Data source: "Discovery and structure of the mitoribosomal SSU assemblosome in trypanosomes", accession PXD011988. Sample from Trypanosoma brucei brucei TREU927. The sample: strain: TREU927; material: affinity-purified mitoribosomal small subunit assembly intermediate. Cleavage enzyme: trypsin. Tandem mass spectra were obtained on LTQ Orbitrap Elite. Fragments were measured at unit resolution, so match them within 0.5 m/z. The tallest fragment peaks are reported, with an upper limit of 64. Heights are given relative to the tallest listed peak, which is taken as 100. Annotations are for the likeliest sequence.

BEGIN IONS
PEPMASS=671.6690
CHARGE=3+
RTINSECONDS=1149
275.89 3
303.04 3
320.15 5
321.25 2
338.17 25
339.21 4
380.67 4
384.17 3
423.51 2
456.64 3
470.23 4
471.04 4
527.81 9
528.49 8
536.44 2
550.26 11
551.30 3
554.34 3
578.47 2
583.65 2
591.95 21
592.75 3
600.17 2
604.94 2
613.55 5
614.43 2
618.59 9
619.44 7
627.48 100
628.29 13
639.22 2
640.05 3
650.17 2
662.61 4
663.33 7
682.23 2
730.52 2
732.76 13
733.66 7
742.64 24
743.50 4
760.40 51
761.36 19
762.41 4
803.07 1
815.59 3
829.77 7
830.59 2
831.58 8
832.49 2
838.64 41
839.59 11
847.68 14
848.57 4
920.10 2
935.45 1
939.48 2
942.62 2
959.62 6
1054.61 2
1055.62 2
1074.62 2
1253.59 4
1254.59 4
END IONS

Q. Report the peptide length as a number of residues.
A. Peptide length = 17 residues.

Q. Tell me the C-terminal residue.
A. That is arginine (R).

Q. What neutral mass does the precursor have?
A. A neutral mass of 2011.985 Da follows from (m/z − 1.00728) × 3.

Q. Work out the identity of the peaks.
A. y2 at 338.17, y4 at 550.26, y5 at 663.33, y6 at 760.40, y6²⁺ at 380.67, y7 at 831.58, y8 at 959.62, y9 at 1074.62, y13²⁺ at 730.52, y15²⁺ at 847.68, b4 at 554.34, b5 at 682.23, b8 at 939.48, b8²⁺ at 470.23, b9 at 1054.61, b9²⁺ at 527.81, b10²⁺ at 591.95, b11 at 1253.59, b11²⁺ at 627.48, b13²⁺ at 732.76, b15²⁺ at 838.64, b11-H2O²⁺ at 618.59, y4 isotope at 551.30, y6 isotope at 761.36, y7 isotope at 832.49, b9 isotope at 1055.62

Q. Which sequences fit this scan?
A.
  YRPHQSGIDQAPLPDYR (confidence 99%)

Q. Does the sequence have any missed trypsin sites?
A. There are none.

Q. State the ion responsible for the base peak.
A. The peak at m/z 627.48 belongs to b11²⁺, i.e. the first 11 residues (YRPHQSGIDQA), charge 2+.

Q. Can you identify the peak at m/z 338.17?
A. The identity of the m/z 338.17 peak is y2: the last 2 residues (YR), charge 1+.

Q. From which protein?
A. Small ribosomal subunit protein mS41 (Tb10.26.0750, Q389L3), residues 150 to 166.